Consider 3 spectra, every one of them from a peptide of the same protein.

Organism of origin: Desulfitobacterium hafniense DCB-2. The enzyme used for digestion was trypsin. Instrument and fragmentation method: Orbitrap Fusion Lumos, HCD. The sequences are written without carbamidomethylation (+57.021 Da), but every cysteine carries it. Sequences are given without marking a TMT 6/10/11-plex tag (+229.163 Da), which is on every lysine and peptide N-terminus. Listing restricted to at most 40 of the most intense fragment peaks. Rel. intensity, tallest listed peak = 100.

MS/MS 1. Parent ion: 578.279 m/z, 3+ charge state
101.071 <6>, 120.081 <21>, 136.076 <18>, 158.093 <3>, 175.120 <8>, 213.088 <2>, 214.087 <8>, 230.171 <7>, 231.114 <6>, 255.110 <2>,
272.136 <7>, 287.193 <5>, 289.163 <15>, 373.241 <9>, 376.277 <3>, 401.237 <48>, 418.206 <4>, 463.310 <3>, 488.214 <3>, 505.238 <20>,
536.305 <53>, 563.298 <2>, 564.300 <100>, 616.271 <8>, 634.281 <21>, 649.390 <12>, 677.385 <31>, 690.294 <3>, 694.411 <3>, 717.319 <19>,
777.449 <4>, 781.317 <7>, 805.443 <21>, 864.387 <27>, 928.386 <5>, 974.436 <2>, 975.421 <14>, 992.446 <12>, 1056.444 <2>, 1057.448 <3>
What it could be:
1. GNYIQFM(ox)ESENR - 99%
Peak identities: 564.300: b3, 536.305: a3, 401.237: b2, 677.385: b4, 864.387: y7-64, 120.081: immonium F, 805.443: b5, 634.281: y5, 505.238: y4, 717.319: y6-64, 136.076: immonium Y, 289.163: y2, 649.390: a4, 992.446: y8-64, 373.241: a2, 175.120: y1, 616.271: y5-18, 272.136: y2-17, 781.317: y6, 230.171: tag ion, 101.071: immonium Q, 928.386: y7, 287.193: b1, 418.206: y3, 777.449: a5, 158.093: y1-17, 488.214: y4-17, 1057.448: y8 isotope, 1056.444: y8

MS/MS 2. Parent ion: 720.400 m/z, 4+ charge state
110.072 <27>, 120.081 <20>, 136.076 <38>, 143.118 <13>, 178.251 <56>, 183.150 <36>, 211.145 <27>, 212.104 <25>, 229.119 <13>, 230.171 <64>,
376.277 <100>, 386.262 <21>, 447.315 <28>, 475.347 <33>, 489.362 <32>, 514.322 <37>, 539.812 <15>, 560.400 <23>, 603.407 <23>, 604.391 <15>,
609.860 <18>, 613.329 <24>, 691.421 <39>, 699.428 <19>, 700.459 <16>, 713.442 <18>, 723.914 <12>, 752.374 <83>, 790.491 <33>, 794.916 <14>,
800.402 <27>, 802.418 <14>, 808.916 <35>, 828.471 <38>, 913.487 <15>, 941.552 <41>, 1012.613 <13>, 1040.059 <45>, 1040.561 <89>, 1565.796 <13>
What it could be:
1. ALGLDELHM(ox)YDIYVPIVSEVK - 99%
Peak identities: 376.277: y1, 752.374: b11^2+, 230.171: tag ion, 941.552: b7, 691.421: y4, 828.471: b6, 136.076: immonium Y, 183.150: int(PI-28), 808.916: b12^2+, 475.347: y2, 790.491: y5, 211.145: int(PI), 110.072: immonium H, 613.329: b9^2+, 699.428: b5, 539.812: b8^2+, 604.391: y3, 229.119: int(LD)

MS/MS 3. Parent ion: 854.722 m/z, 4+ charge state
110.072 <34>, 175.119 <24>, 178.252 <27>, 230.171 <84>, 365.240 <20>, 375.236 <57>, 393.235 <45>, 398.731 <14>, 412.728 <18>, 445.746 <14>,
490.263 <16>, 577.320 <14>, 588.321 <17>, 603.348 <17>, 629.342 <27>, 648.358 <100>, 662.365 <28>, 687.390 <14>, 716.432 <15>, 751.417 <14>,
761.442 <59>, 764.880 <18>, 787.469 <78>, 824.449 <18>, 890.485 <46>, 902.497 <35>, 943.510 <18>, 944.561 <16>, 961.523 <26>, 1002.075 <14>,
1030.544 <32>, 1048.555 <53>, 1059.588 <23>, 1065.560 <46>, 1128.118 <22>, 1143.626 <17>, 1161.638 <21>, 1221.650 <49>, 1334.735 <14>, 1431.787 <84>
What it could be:
1. YPSAIEASLHDDKVPLGVYDALIDTVR - 99%
Peak identities: 648.358: b4, 230.171: tag ion, 1431.787: y13, 787.469: y7, 761.442: b5, 375.236: y3, 1048.555: b8, 1221.650: y11, 890.485: b6, 1065.560: y9, 393.235: b1, 902.497: y8, 110.072: immonium H, 1030.544: b8-18, 662.365: b14^3+, 629.342: b13^3+, 961.523: b7, 175.119: y1, 1059.588: y17^2+, 1128.118: y18^2+, 1161.638: b9, 365.240: a1, 943.510: b13^2+, 764.880: b12^2+, 588.321: int(DDK), 603.348: y5, 1143.626: b9-18, 944.561: y15^2+, 490.263: y4, 716.432: y6, 1334.735: y12, 687.390: int(DDKV), 577.320: b3, 1002.075: y16^2+, 751.417: b17^3+

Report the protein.
Oligopeptidase F (Dhaf_3050, B8G012).

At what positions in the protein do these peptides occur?
GNYIQFMESENR (201-212), YPSAIEASLHDDKVPLGVYDALIDTVR (253-279), ALGLDELHMYDIYVPIVSEVK (295-315).

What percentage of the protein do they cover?
60 of its 599 residues (10%).